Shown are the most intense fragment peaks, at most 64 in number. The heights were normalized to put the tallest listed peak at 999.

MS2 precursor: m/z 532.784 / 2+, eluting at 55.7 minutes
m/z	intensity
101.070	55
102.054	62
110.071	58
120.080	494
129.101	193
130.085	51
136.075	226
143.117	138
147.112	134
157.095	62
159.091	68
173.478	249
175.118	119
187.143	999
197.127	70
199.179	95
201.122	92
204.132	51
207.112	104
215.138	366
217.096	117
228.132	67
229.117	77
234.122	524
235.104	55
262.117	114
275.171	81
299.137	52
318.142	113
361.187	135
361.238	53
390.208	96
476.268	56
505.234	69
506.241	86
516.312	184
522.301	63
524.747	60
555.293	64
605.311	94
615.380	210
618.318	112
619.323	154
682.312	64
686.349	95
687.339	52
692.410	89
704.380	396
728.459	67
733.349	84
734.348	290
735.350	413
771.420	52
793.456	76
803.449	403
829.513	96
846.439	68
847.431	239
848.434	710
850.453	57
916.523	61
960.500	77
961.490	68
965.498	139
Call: NFVVEDTLK 99%
Modified residues: none
Cleavages seen: 6 of 8
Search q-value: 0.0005
Protein: Motile sperm domain-containing protein 2 (H4Q32_008639, A0ABQ8MGG6)
Taxon: Labeo rohita
Ion assignments: [(102.054, "imm(E)"), (120.080, "imm(F)"), (129.101, "y1-H2O+"), (130.085, "y1-NH3+"), (147.112, "y1+"), (234.122, "a2+"), (262.117, "b2+"), (361.187, "b3+"), (361.238, "y3+"), (476.268, "y4+"), (605.311, "y5+"), (704.380, "y6+"), (803.449, "y7+")]
Probably co-isolated: FSTLVGAIQK, charge 2, m/z 532.31; its peaks: b2+ 235.104, y2+ 275.171, y5+ 516.312, y6+ 615.380, y7+ 728.459, y8+ 829.513

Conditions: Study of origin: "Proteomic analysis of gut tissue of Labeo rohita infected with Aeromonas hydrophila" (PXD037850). This sample is of Labeo rohita origin. Sample conditions: material: intestine tissue; treatment: vehicle (PBS injection); time: 48 hours post infection. Proteins were cut into peptides with trypsin. Recorded with HCD fragmentation (instrument: Orbitrap Fusion).